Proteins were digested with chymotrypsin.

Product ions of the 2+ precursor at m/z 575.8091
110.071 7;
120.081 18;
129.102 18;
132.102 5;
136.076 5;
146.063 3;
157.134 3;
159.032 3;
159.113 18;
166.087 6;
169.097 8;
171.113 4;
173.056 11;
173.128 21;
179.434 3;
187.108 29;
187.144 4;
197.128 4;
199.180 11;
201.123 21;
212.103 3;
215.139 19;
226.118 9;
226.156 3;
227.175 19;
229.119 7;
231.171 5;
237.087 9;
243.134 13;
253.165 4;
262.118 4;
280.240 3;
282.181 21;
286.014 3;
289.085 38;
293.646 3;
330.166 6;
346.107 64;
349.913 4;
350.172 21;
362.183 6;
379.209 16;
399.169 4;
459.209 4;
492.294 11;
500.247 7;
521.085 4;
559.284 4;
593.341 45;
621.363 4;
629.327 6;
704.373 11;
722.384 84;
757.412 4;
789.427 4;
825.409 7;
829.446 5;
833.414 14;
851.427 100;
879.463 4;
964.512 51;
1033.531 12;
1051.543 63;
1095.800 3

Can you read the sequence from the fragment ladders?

The precursor m/z of 575.8091 at charge 2+ translates to a neutral mass of 1149.604 Da.

Beginning at water plus a proton (19.018), read the y ions from the C-terminus:
y1 166.087: +147.069 = F
y3 379.209: +213.122 = a gap, perhaps G + R, or N + V
y4 492.294: +113.085 = L/I
y5 593.341: +101.047 = T
y6 722.384: +129.043 = E
y7 851.427: +129.043 = E
y8 964.512: +113.085 = L/I
y9 1051.543: +87.031 = S
Last y ion to MH+: 99.07 = V

What the steps support is VSLEETL<gap 213.122>F; they leave the rest open. Mass does not tell L from I, so L stands for either.

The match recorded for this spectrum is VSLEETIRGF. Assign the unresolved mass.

213.122 Da is RG, whose residues add up to 213.123.
Total: 1149.603 Da calculated, 1149.604 Da from the precursor.

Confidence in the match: 99%
Annotation: 166.09 = y1, 379.21 = y3, 492.29 = y4, 593.34 = y5, 722.38 = y6, 851.43 = y7, 964.51 = y8, 1051.54 = y9, 187.11 = b2, 362.18 = y3-NH3, 704.37 = y6-H2O, 833.41 = y7-H2O, 1033.53 = y9-H2O, 169.10 = b2-H2O, 282.18 = b3-H2O, 159.11 = a2, 173.13 = int SL-CO, 187.14 = int TI-CO, 197.13 = int TI-H2O, 201.12 = int SL, 215.14 = int TI, 243.13 = int LE, 330.17 = int SLE, 459.21 = int SLEE, 120.08 = imm F